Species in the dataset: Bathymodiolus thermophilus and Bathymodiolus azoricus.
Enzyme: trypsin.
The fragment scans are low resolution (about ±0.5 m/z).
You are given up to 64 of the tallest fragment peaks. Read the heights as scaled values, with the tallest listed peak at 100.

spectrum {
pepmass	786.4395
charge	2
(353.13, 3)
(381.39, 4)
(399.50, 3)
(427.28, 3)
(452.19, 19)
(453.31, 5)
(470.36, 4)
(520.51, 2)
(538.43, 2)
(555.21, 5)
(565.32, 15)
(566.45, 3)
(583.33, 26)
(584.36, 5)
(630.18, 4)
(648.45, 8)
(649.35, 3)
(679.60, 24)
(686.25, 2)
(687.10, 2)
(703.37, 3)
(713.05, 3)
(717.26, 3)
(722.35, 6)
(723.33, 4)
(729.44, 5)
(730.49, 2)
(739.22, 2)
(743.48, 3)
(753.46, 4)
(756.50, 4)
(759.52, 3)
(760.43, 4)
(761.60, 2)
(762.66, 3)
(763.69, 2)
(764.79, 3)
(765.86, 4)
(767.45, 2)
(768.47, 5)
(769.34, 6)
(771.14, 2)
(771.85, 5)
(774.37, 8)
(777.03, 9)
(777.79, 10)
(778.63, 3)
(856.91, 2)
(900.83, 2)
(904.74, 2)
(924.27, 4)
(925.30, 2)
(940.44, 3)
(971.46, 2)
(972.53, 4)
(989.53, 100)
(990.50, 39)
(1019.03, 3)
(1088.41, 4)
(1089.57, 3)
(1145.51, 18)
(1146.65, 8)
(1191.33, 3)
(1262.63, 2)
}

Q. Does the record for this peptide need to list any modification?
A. Modifications to report: none.

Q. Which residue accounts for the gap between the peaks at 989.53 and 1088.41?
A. The two peaks differ by 98.88; this matches valine (V), residue mass 99.07.

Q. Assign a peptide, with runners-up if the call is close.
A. LSLIGVPDEPGIAYK (secure)

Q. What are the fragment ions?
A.
y3: 381.39
b4: 427.28
b6-H2O: 565.32
b6-H2O isotope: 566.45
b6: 583.33
b6 isotope: 584.36
y6: 648.45
y6 isotope: 649.35
y7-H2O: 759.52
y7-NH3: 760.43
y7-NH3 isotope: 761.60
y9-H2O: 971.46
y9-NH3: 972.53
y9: 989.53
y9 isotope: 990.50
y10: 1088.41
y11: 1145.51
y11 isotope: 1146.65
b13: 1262.63

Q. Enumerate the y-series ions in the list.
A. y3, y6, y9, y10 and y11.

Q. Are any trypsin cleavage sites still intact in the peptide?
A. Zero missed sites.

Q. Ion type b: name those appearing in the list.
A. b4, b6 and b13.

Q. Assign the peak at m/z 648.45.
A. The signal at m/z 648.45 is annotated y6: the last 6 residues (PGIAYK), charge 1+.